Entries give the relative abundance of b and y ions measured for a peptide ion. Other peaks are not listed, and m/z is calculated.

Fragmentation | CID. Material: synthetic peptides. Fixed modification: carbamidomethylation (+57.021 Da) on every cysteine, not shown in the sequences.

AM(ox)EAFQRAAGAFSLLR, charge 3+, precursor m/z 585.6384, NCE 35
  219.080[6%] = b2
  288.203[2%] = y2
  318.197[2%] = y5^2
  348.122[4%] = b3
  401.287[6%] = y3
  417.745[7%] = y8^2
  419.159[5%] = b4
  425.697[4%] = b7^2
  453.264[2%] = y9^2
  461.216[10%] = b8^2
  488.319[19%] = y4
  496.735[17%] = b9^2
  525.245[13%] = b10^2
  531.314[9%] = y10^2
  560.764[20%] = b11^2
  566.228[8%] = b5
  595.344[10%] = y11^2
  634.298[12%] = b12^2
  635.388[27%] = y5
  668.878[32%] = y12^2
  677.814[5%] = b13^2
  694.286[3%] = b6
  704.396[30%] = y13^2
  706.425[8%] = y6
  734.356[4%] = b14^2
  763.446[41%] = y7
  768.918[100%] = y14^2
  790.898[4%] = b15^2
  834.483[8%] = y8
  842.435[1%] = y15^2
  850.388[1%] = b7
  905.520[2%] = y9
  921.425[1%] = b8
  992.462[1%] = b9

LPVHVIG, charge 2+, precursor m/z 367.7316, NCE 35
  189.123[18%] = y2
  211.144[7%] = b2
  213.129[3%] = y4^2
  273.674[13%] = b5^2
  288.192[3%] = y3
  311.190[67%] = y6^2
  330.216[100%] = b6^2
  425.251[3%] = y4
  447.271[7%] = b4
  524.319[21%] = y5
  546.340[67%] = b5
  621.372[43%] = y6
  659.424[5%] = b6

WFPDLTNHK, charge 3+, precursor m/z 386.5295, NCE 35
  147.113[2%] = y1
  199.611[5%] = y3^2
  250.135[3%] = y4^2
  306.677[70%] = y5^2
  334.155[20%] = b2
  398.215[3%] = y3
  412.717[100%] = y7^2
  486.251[41%] = y8^2
  499.262[5%] = y4
  506.238[3%] = b8^2
  546.235[7%] = b4

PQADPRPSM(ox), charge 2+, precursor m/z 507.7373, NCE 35
  166.053[3%] = y1
  226.119[14%] = b2
  297.156[5%] = b3
  333.172[1%] = b6^2
  350.138[6%] = y3
  395.182[5%] = y7^2
  412.183[78%] = b4
  425.214[3%] = b8^2
  459.211[3%] = y8^2
  603.292[100%] = y5
  665.337[2%] = b6
  718.319[4%] = y6
  789.356[14%] = y7
  849.421[2%] = b8

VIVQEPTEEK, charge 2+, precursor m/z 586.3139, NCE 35
  213.160[34%] = b2
  276.155[5%] = y2
  312.228[14%] = b3
  405.198[1%] = y3
  430.703[4%] = y7^2
  440.287[10%] = b4
  480.238[100%] = y8^2
  506.246[1%] = y4
  536.780[8%] = y9^2
  569.329[21%] = b5
  603.298[40%] = y5
  732.341[44%] = y6
  767.430[1%] = b7
  860.400[49%] = y7
  896.472[6%] = b8
  959.468[98%] = y8
  1025.515[3%] = b9
  1072.552[2%] = y9

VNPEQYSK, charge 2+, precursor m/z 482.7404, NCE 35
  214.119[32%] = b2
  376.185[31%] = y6^2
  433.206[5%] = y7^2
  751.362[100%] = y6
  865.405[1%] = y7